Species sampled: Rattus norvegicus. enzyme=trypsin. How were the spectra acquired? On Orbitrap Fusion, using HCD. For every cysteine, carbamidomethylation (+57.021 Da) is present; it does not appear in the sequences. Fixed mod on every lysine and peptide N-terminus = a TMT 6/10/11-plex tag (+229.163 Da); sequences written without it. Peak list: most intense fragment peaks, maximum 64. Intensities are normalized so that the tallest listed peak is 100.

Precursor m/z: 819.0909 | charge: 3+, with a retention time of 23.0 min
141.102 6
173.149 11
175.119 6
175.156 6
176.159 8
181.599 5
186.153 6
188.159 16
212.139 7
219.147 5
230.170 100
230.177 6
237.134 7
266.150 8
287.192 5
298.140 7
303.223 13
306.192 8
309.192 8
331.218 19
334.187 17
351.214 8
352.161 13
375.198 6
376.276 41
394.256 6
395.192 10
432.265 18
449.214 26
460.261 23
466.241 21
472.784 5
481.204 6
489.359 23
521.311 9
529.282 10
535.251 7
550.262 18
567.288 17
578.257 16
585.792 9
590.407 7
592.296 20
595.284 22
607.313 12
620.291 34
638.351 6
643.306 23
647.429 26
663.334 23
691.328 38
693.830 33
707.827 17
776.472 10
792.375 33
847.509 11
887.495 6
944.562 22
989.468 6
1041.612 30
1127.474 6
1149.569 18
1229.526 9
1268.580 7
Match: TECAEPPRDEPPAEGTLK
Chance of being right: 0.99
Modified residues: only the fixed ones
Formula: C99[13C]8H173N25[15N]2O36S
Monoisotopic mass: 2454.2466 Da
Precursor error: +1.7 ppm
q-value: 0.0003
Species: Rattus norvegicus
Measured neutral mass: 2454.251 Da
Residues whose order the peaks leave open: E5-R8
Fragment annotation: 230.17 cleaved tag, 266.15 int PPA, 287.19 y3-17^2, 298.14 int AEP, 303.22 a1, 331.22 b1, 351.21 int PPR, 376.28 y1, 395.19 int AEPP, 432.27 a2, 460.26 b2, 466.24 int PPRD, 472.78 y7^2, 489.36 y2, 521.31 y8^2, 585.79 b8^2, 590.41 y3, 592.30 a3, 595.28 int PPRDE, 620.29 b3, 643.31 b9^2, 647.43 y4, 663.33 a4, 691.33 b4, 707.83 b10^2, 776.47 y5, 847.51 y6, 944.56 y7, 1041.61 y8, 1268.58 b9-17